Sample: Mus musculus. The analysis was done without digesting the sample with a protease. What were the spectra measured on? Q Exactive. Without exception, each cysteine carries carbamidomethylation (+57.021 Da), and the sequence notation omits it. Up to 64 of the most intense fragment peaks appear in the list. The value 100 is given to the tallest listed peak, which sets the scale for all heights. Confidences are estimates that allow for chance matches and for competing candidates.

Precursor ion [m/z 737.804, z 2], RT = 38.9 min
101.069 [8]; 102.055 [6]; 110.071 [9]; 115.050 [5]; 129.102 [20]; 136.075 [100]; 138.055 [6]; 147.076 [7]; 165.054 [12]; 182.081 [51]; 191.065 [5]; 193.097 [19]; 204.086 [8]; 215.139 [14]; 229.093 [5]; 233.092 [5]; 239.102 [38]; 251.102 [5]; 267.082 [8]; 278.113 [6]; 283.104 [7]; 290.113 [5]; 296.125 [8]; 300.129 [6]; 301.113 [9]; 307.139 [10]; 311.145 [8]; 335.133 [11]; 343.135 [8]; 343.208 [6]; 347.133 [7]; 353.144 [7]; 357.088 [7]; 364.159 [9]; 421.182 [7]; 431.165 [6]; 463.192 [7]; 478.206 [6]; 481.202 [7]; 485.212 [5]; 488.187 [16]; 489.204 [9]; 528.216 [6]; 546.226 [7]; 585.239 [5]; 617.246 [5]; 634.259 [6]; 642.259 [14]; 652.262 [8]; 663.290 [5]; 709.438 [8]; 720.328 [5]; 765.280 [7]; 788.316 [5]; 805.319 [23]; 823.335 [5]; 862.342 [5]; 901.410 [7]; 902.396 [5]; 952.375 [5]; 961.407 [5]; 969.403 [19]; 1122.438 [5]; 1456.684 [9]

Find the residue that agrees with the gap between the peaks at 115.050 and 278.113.
The match is tyrosine (Y): gap 163.063, residue mass 163.063.

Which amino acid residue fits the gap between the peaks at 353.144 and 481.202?
The two peaks differ by 128.058; this matches glutamine (Q), residue mass 128.059.

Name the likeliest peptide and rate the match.
GGYGGGGPGYGNQGGGY
Match confidence: firm

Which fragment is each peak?
Q immonium 101.069 | b_2+ 115.050 | Y immonium 136.075 | y_1+ 182.081 | internal GGGG 229.093 | y_2+ 239.102 | b_3+ 278.113 | y_3+ 296.125 | internal GNQ 300.129 | a_4+ 307.139 | b_4+ 335.133 | y_4+ 353.144 | b_6-H2O+ 431.165 | internal YGNQ 463.192 | y_5+ 481.202 | b_7-H2O+ 488.187 | internal PGYGN 489.204 | b_8-H2O+ 585.239 | b_9-H2O+ 642.259 | y_7+ 652.262 | b_10-H2O+ 805.319 | b_10+ 823.335 | b_11-H2O+ 862.342 | y_10-NH3+ 952.375 | y_10+ 969.403

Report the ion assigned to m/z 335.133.
m/z 335.133 corresponds to b_4+, i.e. the first 4 residues (GGYG), charge 1+.